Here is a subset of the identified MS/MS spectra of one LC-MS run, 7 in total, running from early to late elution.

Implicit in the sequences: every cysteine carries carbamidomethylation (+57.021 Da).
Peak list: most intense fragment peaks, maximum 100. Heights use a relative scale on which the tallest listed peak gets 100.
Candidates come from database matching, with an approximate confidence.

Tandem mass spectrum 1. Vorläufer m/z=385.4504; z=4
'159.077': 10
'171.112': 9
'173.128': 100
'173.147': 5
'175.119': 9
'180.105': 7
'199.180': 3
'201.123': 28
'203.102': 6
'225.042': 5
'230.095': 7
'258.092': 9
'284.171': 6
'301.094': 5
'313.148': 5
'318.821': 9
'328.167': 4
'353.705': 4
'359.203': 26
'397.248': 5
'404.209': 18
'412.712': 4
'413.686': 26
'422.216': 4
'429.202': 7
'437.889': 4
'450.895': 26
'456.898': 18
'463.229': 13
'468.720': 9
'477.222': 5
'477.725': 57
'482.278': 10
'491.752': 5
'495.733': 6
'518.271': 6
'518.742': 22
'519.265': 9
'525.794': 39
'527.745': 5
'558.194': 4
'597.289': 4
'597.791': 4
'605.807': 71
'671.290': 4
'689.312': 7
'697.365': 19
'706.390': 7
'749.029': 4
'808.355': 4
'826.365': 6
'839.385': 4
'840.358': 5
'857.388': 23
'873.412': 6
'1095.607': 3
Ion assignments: 171.11 -> b2; 175.12 -> y1; 180.11 -> y3(2+); 353.71 -> y6(2+); 359.20 -> y3; 404.21 -> y10(3+); 437.89 -> y11(3+); 456.90 -> y12(3+); 482.28 -> y8(2+); 525.79 -> y9(2+); 597.29 -> y10-NH3(2+); 597.79 -> y10-NH3(2+) isotope; 605.81 -> y10(2+); 706.39 -> y6
Candidate sequences: {"GLGTCSTRPIHPSR": "99%"}
Calculated monoisotopic mass: 1537.7783 Da; Error: -3.8 ppm; Matched intensity: 32%; Cleavages seen: 8 of 13; Source protein: NIF3-like protein 1 (Nif3l1, G3HUK8); Order not fixed by the main ion series: G1-L2, T7-R8, P9-H11, P12-S13

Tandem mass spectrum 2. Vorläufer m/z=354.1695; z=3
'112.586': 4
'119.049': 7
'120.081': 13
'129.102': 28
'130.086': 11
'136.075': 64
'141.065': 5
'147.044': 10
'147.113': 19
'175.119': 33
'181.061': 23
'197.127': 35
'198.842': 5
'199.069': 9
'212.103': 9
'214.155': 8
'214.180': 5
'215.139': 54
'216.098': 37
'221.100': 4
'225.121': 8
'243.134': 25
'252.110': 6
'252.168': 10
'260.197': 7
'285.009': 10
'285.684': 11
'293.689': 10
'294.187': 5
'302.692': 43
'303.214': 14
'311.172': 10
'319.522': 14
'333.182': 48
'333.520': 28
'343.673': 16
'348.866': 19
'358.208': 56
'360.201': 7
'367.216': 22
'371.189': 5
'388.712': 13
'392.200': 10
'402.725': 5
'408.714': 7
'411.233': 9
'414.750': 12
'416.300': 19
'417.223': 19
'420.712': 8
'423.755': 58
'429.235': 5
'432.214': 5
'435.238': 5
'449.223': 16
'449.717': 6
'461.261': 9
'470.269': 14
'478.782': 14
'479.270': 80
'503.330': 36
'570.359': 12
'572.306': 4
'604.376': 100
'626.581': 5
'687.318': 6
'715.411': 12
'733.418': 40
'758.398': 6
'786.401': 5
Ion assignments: 136.08 -> imm(Y); 175.12 -> y1; 343.67 -> y5(2+); 360.20 -> y6-CH4SO(2+); 388.71 -> y7-CH4SO(2+); 392.20 -> y6(2+); 417.22 -> y8-CH4SO(2+); 420.71 -> y7(2+); 435.24 -> y3; 449.22 -> y8(2+)
Candidate sequences: {"YGGPNHIM(ox)R": "90%"}
Calculated monoisotopic mass: 1059.4920 Da; Error: -5.0 ppm; Matched intensity: 15%; Cleavages seen: 6 of 8; Order not fixed by the main ion series: N5-H6, I7-M8
Probably co-isolated: SQLETSLKR, charge 3, m/z 354.54; its peaks: 216.10 -> b2; 303.21 -> y2; 416.30 -> y3; 503.33 -> y4; 604.38 -> y5; 733.42 -> y6

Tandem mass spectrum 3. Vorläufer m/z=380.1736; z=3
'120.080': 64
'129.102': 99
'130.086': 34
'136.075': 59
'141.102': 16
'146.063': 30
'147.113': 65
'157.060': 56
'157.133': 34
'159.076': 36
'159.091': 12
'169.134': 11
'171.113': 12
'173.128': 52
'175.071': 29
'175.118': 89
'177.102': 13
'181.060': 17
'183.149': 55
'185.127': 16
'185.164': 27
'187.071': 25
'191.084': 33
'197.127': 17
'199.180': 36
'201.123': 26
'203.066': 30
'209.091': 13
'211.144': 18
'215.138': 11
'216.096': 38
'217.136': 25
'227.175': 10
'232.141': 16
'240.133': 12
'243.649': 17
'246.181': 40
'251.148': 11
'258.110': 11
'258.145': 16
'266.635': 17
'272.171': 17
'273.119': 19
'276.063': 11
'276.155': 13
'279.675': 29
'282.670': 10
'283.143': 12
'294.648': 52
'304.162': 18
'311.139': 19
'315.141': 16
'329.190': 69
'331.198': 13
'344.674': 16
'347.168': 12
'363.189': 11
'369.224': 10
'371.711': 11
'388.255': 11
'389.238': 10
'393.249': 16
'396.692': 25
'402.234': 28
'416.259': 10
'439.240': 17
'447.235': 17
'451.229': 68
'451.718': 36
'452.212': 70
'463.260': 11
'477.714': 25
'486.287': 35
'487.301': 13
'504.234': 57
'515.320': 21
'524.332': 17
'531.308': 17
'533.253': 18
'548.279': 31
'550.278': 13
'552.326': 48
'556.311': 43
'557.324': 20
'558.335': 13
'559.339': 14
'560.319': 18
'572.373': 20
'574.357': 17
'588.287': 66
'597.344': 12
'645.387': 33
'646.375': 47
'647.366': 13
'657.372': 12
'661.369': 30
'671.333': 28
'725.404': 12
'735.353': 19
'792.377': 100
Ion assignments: 120.08 -> imm(F); 175.12 -> y1; 191.08 -> a2; 273.12 -> int SQG; 294.65 -> y4(2+); 304.16 -> y2; 396.69 -> y6(2+); 451.23 -> y3; 451.72 -> y7-H2O(2+); 452.21 -> y7-NH3(2+); 504.23 -> y8(2+); 588.29 -> y4; 735.35 -> y5; 792.38 -> y6
Candidate sequences: {"MSQGFHFER": "99%"}
Calculated monoisotopic mass: 1137.5026 Da; Error: -3.1 ppm; Matched intensity: 26%; Cleavages seen: 7 of 8; Source protein: Eukaryotic translation initiation factor 4 gamma, 3 (Eif4g3, A0A8C2N0C6); Order not fixed by the main ion series: S2-Q3

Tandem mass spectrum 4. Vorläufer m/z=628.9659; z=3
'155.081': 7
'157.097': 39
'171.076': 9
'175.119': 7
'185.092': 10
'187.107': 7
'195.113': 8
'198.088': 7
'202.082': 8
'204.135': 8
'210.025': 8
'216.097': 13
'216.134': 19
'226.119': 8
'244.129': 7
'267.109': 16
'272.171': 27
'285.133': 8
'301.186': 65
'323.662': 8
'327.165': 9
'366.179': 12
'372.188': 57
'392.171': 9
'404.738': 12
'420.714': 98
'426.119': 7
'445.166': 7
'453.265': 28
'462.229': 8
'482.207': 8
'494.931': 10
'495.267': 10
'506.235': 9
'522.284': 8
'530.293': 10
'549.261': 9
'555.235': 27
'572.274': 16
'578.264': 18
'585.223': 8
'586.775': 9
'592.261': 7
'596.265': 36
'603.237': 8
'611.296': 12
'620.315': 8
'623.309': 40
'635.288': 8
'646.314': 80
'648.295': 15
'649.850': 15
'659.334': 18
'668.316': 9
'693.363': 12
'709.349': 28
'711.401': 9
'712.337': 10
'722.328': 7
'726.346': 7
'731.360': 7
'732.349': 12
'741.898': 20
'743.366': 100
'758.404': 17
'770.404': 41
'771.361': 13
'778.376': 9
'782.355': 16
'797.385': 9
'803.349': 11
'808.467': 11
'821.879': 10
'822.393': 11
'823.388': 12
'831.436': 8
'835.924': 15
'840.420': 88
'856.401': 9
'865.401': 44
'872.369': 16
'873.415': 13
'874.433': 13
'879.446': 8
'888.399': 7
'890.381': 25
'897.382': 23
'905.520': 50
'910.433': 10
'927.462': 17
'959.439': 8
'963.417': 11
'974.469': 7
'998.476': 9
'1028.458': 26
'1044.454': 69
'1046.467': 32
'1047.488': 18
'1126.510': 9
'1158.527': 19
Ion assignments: 187.11 -> y2-NH3; 204.14 -> y2; 267.11 -> b2; 301.19 -> y3; 327.17 -> int TQP; 366.18 -> b3; 506.24 -> b9(2+); 530.29 -> y5; 555.24 -> b10-NH3(2+); 578.26 -> b5-H2O; 596.27 -> b5; 659.33 -> y6; 709.35 -> b6; 758.40 -> y7; 778.38 -> b7-H2O; 856.40 -> y8-NH3; 865.40 -> y16-NH3(2+); 873.42 -> y8; 910.43 -> b8; 974.47 -> y9; 1126.51 -> b10; 1158.53 -> y11-NH3
Candidate sequences: {"HEVTEISNTDVETQPGK with an M+1 precursor": "90%", "(pyro)-QSM(ox)GPSGQAHPPPQTLPR": "5%"}
Calculated monoisotopic mass: 1882.8908 Da; Matched intensity: 21%; Cleavages seen: 11 of 16; Order not fixed by the main ion series: H1-E2, T4-E5, S7-N8, T13-Q14, G16-K17
Probably co-isolated: GVSTVFHCASPPPSSNNK, charge 3, m/z 629.30; its peaks: 157.10 -> b2; 244.13 -> b3; 462.23 -> y4; 549.26 -> y5; 646.31 -> y6; 743.37 -> y7; 840.42 -> y8; 888.40 -> b8; 959.44 -> b9; 1046.47 -> b10

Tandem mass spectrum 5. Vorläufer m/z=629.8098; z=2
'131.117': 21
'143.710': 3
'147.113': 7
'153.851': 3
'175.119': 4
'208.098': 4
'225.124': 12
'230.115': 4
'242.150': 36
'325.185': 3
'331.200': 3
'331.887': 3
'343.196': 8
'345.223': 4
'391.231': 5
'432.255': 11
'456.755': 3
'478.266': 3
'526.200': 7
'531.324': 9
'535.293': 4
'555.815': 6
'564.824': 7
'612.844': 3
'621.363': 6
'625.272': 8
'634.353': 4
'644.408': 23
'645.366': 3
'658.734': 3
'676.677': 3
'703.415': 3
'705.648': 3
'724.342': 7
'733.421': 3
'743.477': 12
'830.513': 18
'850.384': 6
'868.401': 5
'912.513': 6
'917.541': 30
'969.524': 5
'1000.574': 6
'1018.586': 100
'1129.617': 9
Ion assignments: 147.11 -> y1; 526.20 -> b5; 535.29 -> y5; 625.27 -> b6; 634.35 -> y6; 724.34 -> b7; 733.42 -> y7
Candidate sequences: {"FSM(ox)GSVVAGM(ox)LK": "90%"}
Calculated monoisotopic mass: 1257.6097 Da; Error: -3.7 ppm; Matched intensity: 9%; Cleavages seen: 4 of 11; Order not fixed by the main ion series: F1-S5, A8-L11
Probably co-isolated: LQTSSVLVSGLR, charge 2, m/z 630.37; its peaks: 175.12 -> y1; 242.15 -> b2; 343.20 -> b3; 345.22 -> y3; 432.26 -> y4; 531.32 -> y5; 644.41 -> y6; 743.48 -> y7; 830.51 -> y8; 917.54 -> y9; 1018.59 -> y10

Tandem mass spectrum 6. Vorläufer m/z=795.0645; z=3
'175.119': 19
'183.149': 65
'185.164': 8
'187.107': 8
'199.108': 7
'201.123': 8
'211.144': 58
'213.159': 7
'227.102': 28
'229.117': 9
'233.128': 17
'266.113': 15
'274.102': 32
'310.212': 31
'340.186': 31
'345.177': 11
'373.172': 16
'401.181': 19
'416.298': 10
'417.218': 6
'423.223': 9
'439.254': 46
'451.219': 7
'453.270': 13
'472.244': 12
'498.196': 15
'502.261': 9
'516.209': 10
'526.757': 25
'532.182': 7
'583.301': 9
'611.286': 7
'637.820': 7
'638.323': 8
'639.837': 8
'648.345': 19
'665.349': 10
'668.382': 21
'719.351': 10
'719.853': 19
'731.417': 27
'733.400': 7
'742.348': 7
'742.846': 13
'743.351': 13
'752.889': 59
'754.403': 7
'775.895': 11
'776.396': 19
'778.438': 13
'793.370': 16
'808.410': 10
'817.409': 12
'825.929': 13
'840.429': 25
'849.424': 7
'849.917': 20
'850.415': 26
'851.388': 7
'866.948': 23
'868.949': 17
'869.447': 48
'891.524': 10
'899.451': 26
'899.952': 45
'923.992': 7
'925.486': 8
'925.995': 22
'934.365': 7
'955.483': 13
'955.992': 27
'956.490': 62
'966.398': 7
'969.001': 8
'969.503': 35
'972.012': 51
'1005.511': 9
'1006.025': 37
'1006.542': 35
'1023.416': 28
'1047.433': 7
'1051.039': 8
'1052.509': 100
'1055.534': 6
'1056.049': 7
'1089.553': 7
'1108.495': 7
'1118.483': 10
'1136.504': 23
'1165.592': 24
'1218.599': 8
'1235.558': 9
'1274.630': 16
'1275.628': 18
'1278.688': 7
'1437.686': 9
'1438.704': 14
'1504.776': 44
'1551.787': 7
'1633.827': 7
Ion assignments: 266.11 -> b3-H2O; 516.21 -> b5-H2O; 637.82 -> y11(2+); 638.32 -> y11(2+) isotope; 719.35 -> y12(2+); 731.42 -> y6; 775.90 -> y13(2+); 776.40 -> y13(2+) isotope; 868.95 -> y15(2+); 925.49 -> y16(2+); 969.00 -> y17(2+); 1274.63 -> y11; 1275.63 -> y11 isotope; 1437.69 -> y12
Candidate sequences: {"EGPYSISVLYGEEEVPRSPFK": "90%"}
Calculated monoisotopic mass: 2382.1743 Da; Error: -1.1 ppm; Matched intensity: 10%; Cleavages seen: 7 of 20; Order not fixed by the main ion series: E1-Y4, S7-V8, G11-V15, P16-K21

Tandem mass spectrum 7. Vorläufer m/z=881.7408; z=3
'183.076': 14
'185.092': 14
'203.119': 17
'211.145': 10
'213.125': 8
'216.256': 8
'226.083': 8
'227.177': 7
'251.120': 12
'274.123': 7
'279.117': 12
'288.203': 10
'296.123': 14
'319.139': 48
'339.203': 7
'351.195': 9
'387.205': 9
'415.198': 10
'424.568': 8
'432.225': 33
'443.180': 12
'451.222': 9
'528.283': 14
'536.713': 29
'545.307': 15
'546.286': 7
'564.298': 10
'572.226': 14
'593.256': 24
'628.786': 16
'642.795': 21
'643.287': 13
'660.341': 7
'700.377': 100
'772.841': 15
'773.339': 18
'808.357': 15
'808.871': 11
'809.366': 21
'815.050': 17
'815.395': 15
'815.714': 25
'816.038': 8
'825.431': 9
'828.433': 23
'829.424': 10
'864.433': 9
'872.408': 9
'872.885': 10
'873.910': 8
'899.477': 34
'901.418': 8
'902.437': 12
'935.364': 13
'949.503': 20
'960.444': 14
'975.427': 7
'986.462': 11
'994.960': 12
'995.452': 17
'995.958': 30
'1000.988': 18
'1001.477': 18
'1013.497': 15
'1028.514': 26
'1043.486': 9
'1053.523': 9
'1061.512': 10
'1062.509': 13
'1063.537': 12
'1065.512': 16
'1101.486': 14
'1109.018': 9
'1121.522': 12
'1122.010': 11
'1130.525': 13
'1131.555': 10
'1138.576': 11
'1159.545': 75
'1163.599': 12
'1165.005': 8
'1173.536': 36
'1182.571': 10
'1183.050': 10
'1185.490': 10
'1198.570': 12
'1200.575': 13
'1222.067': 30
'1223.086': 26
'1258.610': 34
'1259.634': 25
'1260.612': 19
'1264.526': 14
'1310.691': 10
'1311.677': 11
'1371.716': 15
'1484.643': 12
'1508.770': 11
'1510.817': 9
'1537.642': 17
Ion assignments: 183.08 -> b2-H2O; 288.20 -> y2; 443.18 -> int PSEE; 700.38 -> y5; 808.36 -> b14(2+); 815.05 -> y20(3+); 828.43 -> y6; 872.89 -> b15(2+); 899.48 -> y7; 1000.99 -> y16(2+); 1028.51 -> y8; 1065.51 -> y17(2+); 1121.52 -> y18-NH3(2+); 1159.55 -> y9; 1165.01 -> y19-NH3(2+); 1173.54 -> y19(2+); 1222.07 -> y20(2+); 1258.61 -> y10; 1371.72 -> y11; 1484.64 -> b13; 1508.77 -> y12
Candidate sequences: {"(ac)-SAPSEEEEYAHLVMEAQPEWLR": "99%"}
Calculated monoisotopic mass: 2642.1959 Da; Error: +1.8 ppm; Matched intensity: 33%; Cleavages seen: 13 of 21; Source protein: Protein bicaudal D homolog 2 isoform X2 (Bicd2, A0A9J7FT12); Order not fixed by the main ion series: S1-A2, S4-E5, E7-A10, P18-W20, L21-R22

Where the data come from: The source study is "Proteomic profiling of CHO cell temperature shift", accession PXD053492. Origin (species): Cricetulus griseus. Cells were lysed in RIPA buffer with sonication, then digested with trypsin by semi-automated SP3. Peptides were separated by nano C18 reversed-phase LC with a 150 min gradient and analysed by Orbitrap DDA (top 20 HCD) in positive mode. Sample details: strain: CHO-K1 (monoclonal antibody producing); material: cells; medium: SFM-II; treatment: 37 °C (no shift). Digestion was done with trypsin. Instrument: Orbitrap Eclipse; fragmentation: HCD.